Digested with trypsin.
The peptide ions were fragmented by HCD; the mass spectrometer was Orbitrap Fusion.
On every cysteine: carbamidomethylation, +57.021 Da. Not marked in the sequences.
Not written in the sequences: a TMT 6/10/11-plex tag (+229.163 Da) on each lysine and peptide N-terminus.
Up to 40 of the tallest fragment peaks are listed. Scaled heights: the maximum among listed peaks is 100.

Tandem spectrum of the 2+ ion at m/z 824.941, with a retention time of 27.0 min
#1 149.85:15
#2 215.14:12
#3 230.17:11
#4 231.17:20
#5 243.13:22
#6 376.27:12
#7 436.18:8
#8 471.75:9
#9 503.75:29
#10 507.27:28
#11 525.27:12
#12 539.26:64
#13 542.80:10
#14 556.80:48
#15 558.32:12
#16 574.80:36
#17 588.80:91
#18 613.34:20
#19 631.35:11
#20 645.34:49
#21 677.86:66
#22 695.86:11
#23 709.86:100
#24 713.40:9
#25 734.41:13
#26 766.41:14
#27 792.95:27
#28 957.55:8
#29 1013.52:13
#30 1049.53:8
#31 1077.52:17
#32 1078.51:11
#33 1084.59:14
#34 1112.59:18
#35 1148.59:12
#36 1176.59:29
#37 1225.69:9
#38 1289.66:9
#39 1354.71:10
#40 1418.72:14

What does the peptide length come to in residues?
A total of 13 residues.

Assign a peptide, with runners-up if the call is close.
RGDATEM(+15.99)AVIELV (confidence 98%)

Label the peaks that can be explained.
b11^2+ 709.86
b9^2+ 588.80
b8^2+ 539.26
b10^2+ 645.34
b7^2+ 503.75
b9 1176.59
prec-CH4SO^2+ 792.95
internal-IE 243.13
y2 231.17
b9-CH4SO 1112.59
b8 1077.52
b12^2+ 766.41
b11 1418.72
b8-CH4SO 1013.52
internal-IE-CO 215.14
b3 558.32
a9 1148.59
tag ion 230.17
a8 1049.53